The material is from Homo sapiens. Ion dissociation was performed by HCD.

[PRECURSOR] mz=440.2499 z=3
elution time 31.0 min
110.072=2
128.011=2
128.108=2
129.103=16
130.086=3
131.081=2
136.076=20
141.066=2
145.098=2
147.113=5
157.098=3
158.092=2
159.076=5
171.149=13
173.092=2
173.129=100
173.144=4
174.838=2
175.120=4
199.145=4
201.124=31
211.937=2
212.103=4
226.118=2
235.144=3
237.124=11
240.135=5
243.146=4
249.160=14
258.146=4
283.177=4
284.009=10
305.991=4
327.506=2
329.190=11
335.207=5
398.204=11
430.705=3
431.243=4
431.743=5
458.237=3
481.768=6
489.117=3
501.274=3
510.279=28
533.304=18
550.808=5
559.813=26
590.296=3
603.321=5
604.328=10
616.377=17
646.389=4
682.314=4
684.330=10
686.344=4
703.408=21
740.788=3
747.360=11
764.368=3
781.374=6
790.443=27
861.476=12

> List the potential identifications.
SLVGTASGLGSNKK - 99%

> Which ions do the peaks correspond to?
147.113: y1
533.304: y5
646.389: y6
703.408: y7
790.443: y8
861.476: y9
431.243: y9 2+
481.768: y10 2+
510.279: y11 2+
559.813: y12 2+
201.124: b2
129.103: y1-H2O
130.086: y1-NH3
501.274: y11-H2O 2+
550.808: y12-H2O 2+
173.129: a2
131.081: internal GT-CO
141.066: internal GT-H2O
145.098: internal TA-CO
157.098: internal VG
159.076: internal GT
173.092: internal TA
240.135: internal VGT-H2O
243.146: internal NK
258.146: internal VGT

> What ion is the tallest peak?
You are looking at a2 at m/z 173.129, which corresponds to the first 2 residues (SL), charge 1+, minus CO.

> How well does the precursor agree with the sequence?
A theoretical m/z of 440.2490 puts the error at +2.0 ppm.